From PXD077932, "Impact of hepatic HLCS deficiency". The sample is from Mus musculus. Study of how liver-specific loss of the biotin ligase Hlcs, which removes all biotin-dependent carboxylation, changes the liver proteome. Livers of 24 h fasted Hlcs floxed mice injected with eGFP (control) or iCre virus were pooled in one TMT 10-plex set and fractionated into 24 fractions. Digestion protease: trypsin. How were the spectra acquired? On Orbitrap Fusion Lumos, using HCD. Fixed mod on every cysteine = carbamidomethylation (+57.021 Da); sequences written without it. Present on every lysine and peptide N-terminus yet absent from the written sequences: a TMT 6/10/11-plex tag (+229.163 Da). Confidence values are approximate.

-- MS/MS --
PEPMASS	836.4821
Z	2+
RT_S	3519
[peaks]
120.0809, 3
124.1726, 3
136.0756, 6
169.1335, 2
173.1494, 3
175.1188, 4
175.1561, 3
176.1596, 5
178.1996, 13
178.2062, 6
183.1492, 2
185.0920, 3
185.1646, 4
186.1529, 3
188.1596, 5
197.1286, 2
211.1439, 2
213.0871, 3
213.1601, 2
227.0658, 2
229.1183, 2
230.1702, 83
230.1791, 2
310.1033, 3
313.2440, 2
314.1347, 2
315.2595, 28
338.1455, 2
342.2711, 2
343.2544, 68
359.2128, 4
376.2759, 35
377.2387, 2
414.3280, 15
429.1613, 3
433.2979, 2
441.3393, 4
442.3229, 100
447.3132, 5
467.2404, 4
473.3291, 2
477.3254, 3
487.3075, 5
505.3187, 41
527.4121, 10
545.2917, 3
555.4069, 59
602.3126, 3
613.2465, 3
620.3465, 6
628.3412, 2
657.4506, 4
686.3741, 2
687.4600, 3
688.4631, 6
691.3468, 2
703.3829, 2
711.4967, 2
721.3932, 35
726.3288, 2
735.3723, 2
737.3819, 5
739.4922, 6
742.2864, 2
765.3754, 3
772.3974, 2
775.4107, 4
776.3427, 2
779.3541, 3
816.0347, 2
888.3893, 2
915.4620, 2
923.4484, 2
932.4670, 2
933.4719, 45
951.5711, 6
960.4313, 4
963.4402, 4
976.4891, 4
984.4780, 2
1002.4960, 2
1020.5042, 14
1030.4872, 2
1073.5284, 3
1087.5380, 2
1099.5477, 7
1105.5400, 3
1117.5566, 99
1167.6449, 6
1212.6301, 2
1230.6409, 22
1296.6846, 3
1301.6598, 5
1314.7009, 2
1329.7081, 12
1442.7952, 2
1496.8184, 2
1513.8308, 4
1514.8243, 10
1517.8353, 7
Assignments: 376.28 y1 +K; 505.32 y2 +E; 620.35 y3 +D; 721.39 y4 +T; 933.47 y6 +PD; 467.24 y6^2+; 1020.50 y7 +S; 1117.56 y8 +P; 1230.64 y9 +L; 1329.71 y10 +V; 343.25 b1 +L; 442.32 b2 +V; 555.41 b3 +L; 739.49 b5 +PS; 951.57 b7 +PD; 1167.64 b9 +TD; 1296.68 b10 +E; 487.31 y2-H2O; 703.38 y4-H2O; 915.46 y6-H2O; 1002.50 y7-H2O; 1099.55 y8-H2O; 1212.63 y9-H2O; 315.26 a1; 414.33 a2; 527.41 a3; 711.50 a5; 183.15 LP-CO internal; 185.09 PS internal; 185.16 VL-CO internal; 211.14 LP internal; 213.09 PD internal; 213.16 VL internal; 314.13 PDT internal; 429.16 PDTD internal; 613.25 PSPDTD internal; 230.17 intact tag
Proposed peptides:
- LVLPSPDTDEK (secure, 99%)
Modified residues: only the fixed ones
Formula: C69[13C]8H128N14[15N]2O24
Error: -0.0 ppm
Intensity explained: 78%
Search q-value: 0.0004
Protein match: Stalled ribosome sensor GCN1 (Gcn1, E9PVA8)
Protein positions: 1111-1121
Measured neutral mass: 1670.950 Da
Order not shown by the fragments: P6-D7